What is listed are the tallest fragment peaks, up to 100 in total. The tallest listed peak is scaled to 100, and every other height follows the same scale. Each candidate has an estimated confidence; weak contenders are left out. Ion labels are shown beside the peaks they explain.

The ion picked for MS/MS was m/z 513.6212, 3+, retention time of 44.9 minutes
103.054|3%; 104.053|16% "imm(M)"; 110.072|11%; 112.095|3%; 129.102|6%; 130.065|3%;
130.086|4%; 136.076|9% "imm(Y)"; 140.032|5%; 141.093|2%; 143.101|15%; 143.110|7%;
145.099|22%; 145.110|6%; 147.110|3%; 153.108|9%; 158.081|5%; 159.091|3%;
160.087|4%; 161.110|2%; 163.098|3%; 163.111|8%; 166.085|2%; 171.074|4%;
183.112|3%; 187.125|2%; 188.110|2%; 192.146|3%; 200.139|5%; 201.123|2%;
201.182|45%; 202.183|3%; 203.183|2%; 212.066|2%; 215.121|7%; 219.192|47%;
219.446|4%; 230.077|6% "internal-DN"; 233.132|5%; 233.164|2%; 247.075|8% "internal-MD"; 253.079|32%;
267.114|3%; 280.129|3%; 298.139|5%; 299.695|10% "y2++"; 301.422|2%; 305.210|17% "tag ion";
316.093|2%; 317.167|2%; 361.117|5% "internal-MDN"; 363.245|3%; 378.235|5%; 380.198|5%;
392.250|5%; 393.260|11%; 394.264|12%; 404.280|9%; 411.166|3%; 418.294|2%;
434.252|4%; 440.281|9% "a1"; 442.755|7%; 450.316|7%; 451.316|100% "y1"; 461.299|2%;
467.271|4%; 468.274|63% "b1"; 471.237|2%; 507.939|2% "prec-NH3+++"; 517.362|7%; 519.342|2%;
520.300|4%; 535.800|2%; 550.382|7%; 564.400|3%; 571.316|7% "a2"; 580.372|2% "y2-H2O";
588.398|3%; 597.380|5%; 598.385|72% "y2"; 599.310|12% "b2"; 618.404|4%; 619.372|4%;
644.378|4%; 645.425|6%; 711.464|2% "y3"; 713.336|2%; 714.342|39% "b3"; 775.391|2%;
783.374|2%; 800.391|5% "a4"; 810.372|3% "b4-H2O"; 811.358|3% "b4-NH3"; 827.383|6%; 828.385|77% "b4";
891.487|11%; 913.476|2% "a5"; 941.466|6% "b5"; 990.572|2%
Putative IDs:
#1 [iTRAQ8plex]-YMDNIFK[iTRAQ8plex]: 95%
Mods: an iTRAQ 8-plex tag on the N-terminus and an iTRAQ 8-plex tag on K7
Theoretical neutral mass: 1537.8424 Da
Intensity explained: 50%
Bonds covered: 6 of 6
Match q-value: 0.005
Residues the ladder does not order: none

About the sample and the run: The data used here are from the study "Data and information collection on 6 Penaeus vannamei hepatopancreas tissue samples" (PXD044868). The biological source of the sample is Penaeus vannamei. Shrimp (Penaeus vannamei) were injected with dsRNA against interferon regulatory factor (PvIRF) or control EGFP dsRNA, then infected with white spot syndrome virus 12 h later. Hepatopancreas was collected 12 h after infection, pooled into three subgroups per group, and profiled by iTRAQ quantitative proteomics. Cleavage enzyme: trypsin. Mass spectrometer used: Q Exactive HF.